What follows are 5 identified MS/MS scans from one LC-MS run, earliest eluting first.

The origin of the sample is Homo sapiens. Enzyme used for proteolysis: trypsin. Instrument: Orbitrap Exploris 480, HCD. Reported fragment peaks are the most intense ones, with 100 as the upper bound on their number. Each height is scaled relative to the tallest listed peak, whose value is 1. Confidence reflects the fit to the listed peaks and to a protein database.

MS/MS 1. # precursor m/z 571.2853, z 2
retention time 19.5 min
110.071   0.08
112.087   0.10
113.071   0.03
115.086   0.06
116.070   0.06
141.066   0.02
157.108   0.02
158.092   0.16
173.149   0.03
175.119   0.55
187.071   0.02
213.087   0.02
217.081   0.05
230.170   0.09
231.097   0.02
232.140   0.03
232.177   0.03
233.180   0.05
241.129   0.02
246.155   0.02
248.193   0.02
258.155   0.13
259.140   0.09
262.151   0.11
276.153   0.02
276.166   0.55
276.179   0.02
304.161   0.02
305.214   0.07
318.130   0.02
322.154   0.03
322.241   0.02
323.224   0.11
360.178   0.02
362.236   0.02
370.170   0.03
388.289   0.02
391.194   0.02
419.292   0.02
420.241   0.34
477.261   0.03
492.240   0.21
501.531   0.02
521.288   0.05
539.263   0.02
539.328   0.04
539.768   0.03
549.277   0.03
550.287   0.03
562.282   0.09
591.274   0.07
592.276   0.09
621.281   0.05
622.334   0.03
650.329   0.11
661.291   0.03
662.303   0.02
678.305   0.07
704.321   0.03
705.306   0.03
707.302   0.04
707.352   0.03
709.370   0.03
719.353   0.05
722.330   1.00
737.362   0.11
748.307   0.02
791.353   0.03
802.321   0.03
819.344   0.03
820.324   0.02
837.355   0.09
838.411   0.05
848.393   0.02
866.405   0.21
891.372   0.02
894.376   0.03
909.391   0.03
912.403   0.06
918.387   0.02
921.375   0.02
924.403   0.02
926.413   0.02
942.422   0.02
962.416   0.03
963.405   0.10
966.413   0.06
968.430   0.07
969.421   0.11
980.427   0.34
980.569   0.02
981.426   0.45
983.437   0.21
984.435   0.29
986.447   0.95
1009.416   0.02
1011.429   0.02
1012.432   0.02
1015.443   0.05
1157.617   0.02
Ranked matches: {"(+304.21)-DTESETR": "99%"}
Monoisotopic mass: 1140.5583 Da; Precursor mass error: -2.0 ppm
Peak annotations: 175.12 is y1 +R, 276.17 is y2 +T, 492.24 is y4 +SE, 621.28 is y5 +E, 722.33 is y6 +T, 420.24 is b1 +(+304.21)-D, 521.29 is b2 +T, 650.33 is b3 +E, 737.36 is b4 +S, 866.41 is b5 +E, 157.11 is y1-H2O, 158.09 is y1-NH3, 258.16 is y2-H2O, 259.14 is y2-NH3, 704.32 is y6-H2O, 705.31 is y6-NH3, 719.35 is b4-H2O, 848.39 is b5-H2O, 622.33 is a3, 709.37 is a4, 838.41 is a5, 562.28 is p-H2O²⁺, 213.09 is internal TE-H2O, 217.08 is internal ES, 231.10 is internal TE, 318.13 is internal TES, 112.09 is imm R-NH3, 305.21 is intact tag

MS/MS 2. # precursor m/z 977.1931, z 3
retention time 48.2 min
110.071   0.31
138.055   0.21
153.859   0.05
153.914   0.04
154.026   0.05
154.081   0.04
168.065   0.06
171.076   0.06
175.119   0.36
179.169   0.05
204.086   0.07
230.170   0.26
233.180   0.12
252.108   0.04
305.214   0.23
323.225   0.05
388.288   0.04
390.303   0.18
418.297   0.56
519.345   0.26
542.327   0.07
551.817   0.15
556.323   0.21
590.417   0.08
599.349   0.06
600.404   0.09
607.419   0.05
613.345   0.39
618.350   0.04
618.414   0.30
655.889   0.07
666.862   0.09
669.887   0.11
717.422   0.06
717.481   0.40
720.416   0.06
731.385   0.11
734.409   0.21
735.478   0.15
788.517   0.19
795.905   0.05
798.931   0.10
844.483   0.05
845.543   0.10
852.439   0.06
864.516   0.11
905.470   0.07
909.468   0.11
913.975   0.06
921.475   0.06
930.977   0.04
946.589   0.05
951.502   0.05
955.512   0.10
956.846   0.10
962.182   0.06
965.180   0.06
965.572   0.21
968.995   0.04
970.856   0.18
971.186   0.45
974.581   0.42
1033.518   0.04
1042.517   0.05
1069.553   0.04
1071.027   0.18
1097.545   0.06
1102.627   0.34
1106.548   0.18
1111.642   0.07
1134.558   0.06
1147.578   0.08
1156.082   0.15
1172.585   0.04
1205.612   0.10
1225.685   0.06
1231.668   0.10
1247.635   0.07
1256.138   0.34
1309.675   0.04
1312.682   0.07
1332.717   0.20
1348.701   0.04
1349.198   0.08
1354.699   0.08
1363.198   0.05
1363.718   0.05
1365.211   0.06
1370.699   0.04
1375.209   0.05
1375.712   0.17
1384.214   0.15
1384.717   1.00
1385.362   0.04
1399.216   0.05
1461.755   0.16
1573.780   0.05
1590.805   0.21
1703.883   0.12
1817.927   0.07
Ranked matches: {"(+304.21)-ITVVAGEHNIEETEHTEQK(+304.21)R as its M+1 isotope": "99%"}
Monoisotopic mass: 2927.5598 Da
Peak annotations: 175.12 is y1 +R, 607.42 is y2 +K(+304.21), 735.48 is y3 +Q, 864.52 is y4 +E, 965.57 is y5 +T, 1102.63 is y6 +H, 551.82 is y6²⁺, 1231.67 is y7 +E, 1332.72 is y8 +T, 666.86 is y8²⁺, 1461.76 is y9 +E, 731.39 is y9²⁺, 1590.81 is y10 +E, 795.91 is y10²⁺, 1703.88 is y11 +I, 852.44 is y11²⁺, 1817.93 is y12 +N, 909.47 is y12²⁺, 1042.52 is y14²⁺ +EH, 1071.03 is y15²⁺ +G, 1106.55 is y16²⁺ +A, 1156.08 is y17²⁺ +V, 1205.61 is y18²⁺ +V, 1256.14 is y19²⁺ +T, 418.30 is b1 +(+304.21)-I, 519.35 is b2 +T, 618.41 is b3 +V, 717.48 is b4 +V, 788.52 is b5 +A, 845.54 is b6 +G, 974.58 is b7 +E, 1111.64 is b8 +H, 556.32 is b8²⁺, 1225.69 is b9 +N, 613.35 is b9²⁺, 669.89 is b10²⁺ +I, 734.41 is b11²⁺ +E, 798.93 is b12²⁺ +E, 913.98 is b14²⁺ +TE, 1097.55 is b17²⁺ +HTE, 1573.78 is y10-NH3, 969.00 is y13-H2O²⁺, 1033.52 is y14-H2O²⁺, 1147.58 is y17-NH3²⁺, 1247.64 is y19-NH3²⁺, 600.40 is b3-H2O, 390.30 is a1, 590.42 is a3, 946.59 is a7, 970.86 is p-H2O³⁺, 971.19 is p-NH3³⁺, 252.11 is internal HN, 110.07 is imm H, 305.21 is intact tag

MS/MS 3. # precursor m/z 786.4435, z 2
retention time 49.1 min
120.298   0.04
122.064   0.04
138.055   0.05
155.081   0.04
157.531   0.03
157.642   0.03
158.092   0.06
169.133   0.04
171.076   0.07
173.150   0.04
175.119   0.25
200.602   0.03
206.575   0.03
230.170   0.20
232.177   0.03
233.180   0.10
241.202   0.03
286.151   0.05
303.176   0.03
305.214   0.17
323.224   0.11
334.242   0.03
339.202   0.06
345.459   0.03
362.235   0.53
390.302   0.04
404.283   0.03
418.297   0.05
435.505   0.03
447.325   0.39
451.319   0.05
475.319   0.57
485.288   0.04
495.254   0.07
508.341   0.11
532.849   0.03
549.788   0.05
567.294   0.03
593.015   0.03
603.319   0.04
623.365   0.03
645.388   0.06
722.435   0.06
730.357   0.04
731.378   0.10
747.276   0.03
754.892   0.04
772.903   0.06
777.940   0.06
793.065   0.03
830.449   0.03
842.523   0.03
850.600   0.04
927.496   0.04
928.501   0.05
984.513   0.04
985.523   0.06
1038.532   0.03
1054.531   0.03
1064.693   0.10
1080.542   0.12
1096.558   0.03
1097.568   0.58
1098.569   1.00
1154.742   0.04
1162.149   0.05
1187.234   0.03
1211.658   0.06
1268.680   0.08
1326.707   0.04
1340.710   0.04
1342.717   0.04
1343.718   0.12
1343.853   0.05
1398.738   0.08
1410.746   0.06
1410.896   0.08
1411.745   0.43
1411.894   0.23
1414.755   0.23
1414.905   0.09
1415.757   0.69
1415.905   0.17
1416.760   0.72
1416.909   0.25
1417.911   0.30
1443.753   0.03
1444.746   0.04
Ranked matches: {"(+304.21)-GIP(+15.99)GPVGAAGATGAR": "90%"}
Monoisotopic mass: 1570.8752 Da; Precursor mass error: -1.7 ppm
Peak annotations: 175.12 is y1 +R, 303.18 is y3 +GA, 603.32 is y7, 731.38 is y9 +GA, 830.45 is y10 +V, 927.50 is y11 +P, 984.51 is y12 +G, 1097.57 is y13 +P(+15.99), 362.24 is b1 +(+304.21)-G, 475.32 is b2 +I, 645.39 is b4 +P(+15.99)G, 158.09 is y1-NH3, 286.15 is y3-NH3, 1080.54 is y13-NH3, 334.24 is a1, 447.33 is a2, 495.25 is internal P(+15.99)GPVGA, 305.21 is intact tag, 928.50 is y11 iso1

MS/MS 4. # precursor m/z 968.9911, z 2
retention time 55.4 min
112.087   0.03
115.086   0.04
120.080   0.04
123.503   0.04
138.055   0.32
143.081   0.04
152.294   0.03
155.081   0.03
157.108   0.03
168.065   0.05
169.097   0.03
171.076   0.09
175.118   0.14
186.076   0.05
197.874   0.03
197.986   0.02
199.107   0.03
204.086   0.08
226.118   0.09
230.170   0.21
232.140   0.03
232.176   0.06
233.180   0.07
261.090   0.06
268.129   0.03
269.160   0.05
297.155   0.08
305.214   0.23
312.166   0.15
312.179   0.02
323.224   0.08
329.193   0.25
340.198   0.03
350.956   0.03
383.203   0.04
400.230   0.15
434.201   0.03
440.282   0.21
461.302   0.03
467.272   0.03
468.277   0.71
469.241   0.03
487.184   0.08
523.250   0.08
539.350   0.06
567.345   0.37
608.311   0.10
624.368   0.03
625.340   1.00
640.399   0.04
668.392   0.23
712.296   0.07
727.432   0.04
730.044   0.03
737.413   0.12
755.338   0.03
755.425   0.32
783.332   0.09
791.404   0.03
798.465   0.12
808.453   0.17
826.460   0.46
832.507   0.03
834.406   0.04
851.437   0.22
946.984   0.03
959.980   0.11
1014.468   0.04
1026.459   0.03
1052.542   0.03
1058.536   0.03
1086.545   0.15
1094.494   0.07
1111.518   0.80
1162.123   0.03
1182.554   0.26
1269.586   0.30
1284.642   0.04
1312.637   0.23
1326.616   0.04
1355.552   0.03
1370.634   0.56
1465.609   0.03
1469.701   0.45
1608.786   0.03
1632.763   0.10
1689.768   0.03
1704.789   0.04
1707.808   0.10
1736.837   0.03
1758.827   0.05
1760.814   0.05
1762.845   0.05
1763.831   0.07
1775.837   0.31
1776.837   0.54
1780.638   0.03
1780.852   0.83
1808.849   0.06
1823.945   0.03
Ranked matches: {"(+304.21)-YVTSAPM(+31.99)PEPQAPGR": "90%"}
Monoisotopic mass: 1935.9685 Da; Precursor mass error: -0.4 ppm
Peak annotations: 175.12 is y1 +R, 232.14 is y2 +G, 329.19 is y3 +P, 400.23 is y4 +A, 625.34 is y6 +PQ, 851.44 is y8 +PE, 1014.47 is y9 +M(+31.99), 1111.52 is y10 +P, 1182.55 is y11 +A, 1269.59 is y12 +S, 1370.63 is y13 +T, 1469.70 is y14 +V, 468.28 is b1 +(+304.21)-Y, 567.35 is b2 +V, 668.39 is b3 +T, 755.43 is b4 +S, 826.46 is b5 +A, 1086.55 is b7 +PM(+31.99), 1312.64 is b9 +PE, 1608.79 is b12 +PQA, 1762.85 is b14 +PG, 157.11 is y1-H2O, 312.17 is y3-NH3, 383.20 is y4-NH3, 608.31 is y6-NH3, 834.41 is y8-NH3, 1094.49 is y10-NH3, 737.41 is b4-H2O, 808.45 is b5-H2O, 440.28 is a1, 539.35 is a2, 640.40 is a3, 727.43 is a4, 798.47 is a5, 1284.64 is a9, 959.98 is p-H2O²⁺, 155.08 is internal PG, 169.10 is internal AP, 226.12 is internal PQ, 261.09 is internal PM(+31.99), 297.16 is internal PQA, 487.18 is internal PM(+31.99)PE, 523.25 is internal PEPQA, 712.30 is internal PM(+31.99)PEPQ, 112.09 is imm R-NH3, 305.21 is intact tag

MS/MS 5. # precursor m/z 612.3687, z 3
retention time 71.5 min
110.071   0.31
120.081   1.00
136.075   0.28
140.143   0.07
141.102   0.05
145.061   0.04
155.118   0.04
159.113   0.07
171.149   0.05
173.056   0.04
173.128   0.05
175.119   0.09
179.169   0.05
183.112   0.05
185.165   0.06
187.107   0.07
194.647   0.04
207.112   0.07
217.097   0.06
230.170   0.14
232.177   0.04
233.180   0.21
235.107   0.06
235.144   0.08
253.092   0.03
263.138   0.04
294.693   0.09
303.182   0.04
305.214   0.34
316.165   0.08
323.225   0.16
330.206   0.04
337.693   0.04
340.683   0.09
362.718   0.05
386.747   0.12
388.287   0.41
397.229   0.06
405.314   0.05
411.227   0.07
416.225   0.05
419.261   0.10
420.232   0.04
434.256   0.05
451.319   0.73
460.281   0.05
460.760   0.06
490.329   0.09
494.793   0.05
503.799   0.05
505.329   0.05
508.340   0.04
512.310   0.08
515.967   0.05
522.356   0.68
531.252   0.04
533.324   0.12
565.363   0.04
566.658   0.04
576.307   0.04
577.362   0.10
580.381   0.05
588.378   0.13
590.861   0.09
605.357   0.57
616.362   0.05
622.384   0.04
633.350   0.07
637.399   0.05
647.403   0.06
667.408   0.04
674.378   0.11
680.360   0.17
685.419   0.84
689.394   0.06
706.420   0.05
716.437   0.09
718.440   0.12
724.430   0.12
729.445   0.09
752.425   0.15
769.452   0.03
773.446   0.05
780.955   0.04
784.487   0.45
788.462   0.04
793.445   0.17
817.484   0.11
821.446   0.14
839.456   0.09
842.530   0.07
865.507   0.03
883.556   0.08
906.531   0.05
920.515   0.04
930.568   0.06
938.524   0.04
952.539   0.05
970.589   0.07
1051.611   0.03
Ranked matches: {"LDGK(+304.21)FSVVYAK(+304.21)": "99%"}
Monoisotopic mass: 1834.0850 Da; Precursor mass error: -0.4 ppm
Peak annotations: 451.32 is y1 +K(+304.21), 522.36 is y2 +A, 685.42 is y3 +Y, 784.49 is y4 +V, 883.56 is y5 +V, 970.59 is y6 +S, 718.44 is b4, 865.51 is b5 +F, 952.54 is b6 +S, 1051.61 is b7 +V, 505.33 is y2-NH3, 667.41 is y3-H2O, 605.36 is internal DGK(+304.21), 637.40 is internal GK(+304.21)F, 724.43 is internal GK(+304.21)FS, 752.43 is internal DGK(+304.21)F, 120.08 is imm F, 136.08 is imm Y, 305.21 is intact tag